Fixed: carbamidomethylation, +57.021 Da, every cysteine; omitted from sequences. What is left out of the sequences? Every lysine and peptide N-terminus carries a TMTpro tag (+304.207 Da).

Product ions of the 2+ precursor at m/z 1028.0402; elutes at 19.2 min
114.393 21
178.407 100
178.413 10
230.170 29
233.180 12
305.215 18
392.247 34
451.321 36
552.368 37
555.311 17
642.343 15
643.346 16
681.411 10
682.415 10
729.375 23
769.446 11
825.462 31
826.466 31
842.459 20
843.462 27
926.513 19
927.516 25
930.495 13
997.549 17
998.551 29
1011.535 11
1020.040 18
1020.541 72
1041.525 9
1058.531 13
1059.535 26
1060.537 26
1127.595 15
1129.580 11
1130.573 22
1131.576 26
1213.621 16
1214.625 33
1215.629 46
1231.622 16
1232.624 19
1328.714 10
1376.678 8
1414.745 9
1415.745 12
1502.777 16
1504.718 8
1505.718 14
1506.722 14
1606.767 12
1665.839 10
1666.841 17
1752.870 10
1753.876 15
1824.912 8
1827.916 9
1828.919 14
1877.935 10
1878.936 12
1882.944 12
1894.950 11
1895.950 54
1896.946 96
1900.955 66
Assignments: {"552.368": "y2", "451.321": "y1", "392.247": "b1", "826.466": "y5 isotope", "825.462": "y5", "729.375": "b4", "842.459": "b5", "926.513": "y6", "305.215": "intact tag", "997.549": "y7", "555.311": "b2", "1213.621": "y9", "642.343": "b3", "1058.531": "b7", "1129.580": "b8", "681.411": "y3"}
Call: SYSSISEATGSETK
Est. probability: 99%
Chemical formula: C75[13C]14H145N17[15N]4O33 | Theoretical neutral mass: 2054.0665 Da | Mass error: -0.3 ppm | Explained intensity: 24% | Organism: Homo sapiens

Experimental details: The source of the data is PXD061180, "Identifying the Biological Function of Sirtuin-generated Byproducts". This one is from Homo sapiens. Conditions of this sample: strain: HCT116; material: cell lysate; extract: soluble fraction after 48-58 °C heat gradient; multiplexed treatments: water control, O-acetyl-ADP-ribose, ADP-ribose, nicotinamide, NAD, AMP (1 mM each). Cleavage enzyme: trypsin. Tandem mass spectra were obtained on Orbitrap Fusion Lumos by means of HCD fragmentation.